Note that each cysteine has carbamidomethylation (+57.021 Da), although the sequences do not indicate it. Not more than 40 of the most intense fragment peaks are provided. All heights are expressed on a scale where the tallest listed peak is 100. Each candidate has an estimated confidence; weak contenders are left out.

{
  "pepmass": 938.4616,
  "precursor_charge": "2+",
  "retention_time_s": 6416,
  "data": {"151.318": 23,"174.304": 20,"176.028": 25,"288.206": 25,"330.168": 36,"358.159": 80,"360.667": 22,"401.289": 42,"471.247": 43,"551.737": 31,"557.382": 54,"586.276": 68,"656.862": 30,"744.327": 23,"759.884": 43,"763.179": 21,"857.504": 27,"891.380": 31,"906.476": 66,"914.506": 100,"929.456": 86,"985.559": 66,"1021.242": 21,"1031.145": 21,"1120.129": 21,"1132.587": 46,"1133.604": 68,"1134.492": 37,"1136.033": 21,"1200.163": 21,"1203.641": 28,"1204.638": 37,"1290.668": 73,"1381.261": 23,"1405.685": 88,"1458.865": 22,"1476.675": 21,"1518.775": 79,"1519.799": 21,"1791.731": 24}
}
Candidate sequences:
1. K[+100.0160]ELDSAM[+15.9949]AGDNAGVLLR, probability 0.99
Mods: succinylation on K1 and oxidation on M7
Mass error: +2.3 ppm
Explained intensity: 67%
Cleavages seen: 12 of 16
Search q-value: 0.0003
From protein: Elongation factor Tu, mitochondrial (TUF1, P02992)
Residues: 303-319
Organism: Saccharomyces cerevisiae
Observed mass: 1874.909 Da
Peak identities: 914.51 (y_9), 1405.69 (y_14), 929.46 (prec-H2O 2+), 358.16 (b_2), 1518.78 (y_15), 1290.67 (y_13), 586.28 (b_4), 985.56 (y_10), 557.38 (y_5), 1132.59 (y_11), 759.88 (y_15 2+), 471.25 (b_3), 401.29 (y_3), 1204.64 (y_12 isotope), 1134.49 (b_10), 330.17 (a_2), 891.38 (b_7), 1203.64 (y_12), 857.50 (y_8), 288.21 (y_2)

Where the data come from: The origin of the sample is Saccharomyces cerevisiae. Sample conditions: material: mitochondria (mitoplasts); genotype: wild type; extract: anti-succinyllysine enrichment. Proteins were digested with trypsin. Fragmentation by HCD; spectra measured on LTQ Orbitrap Elite.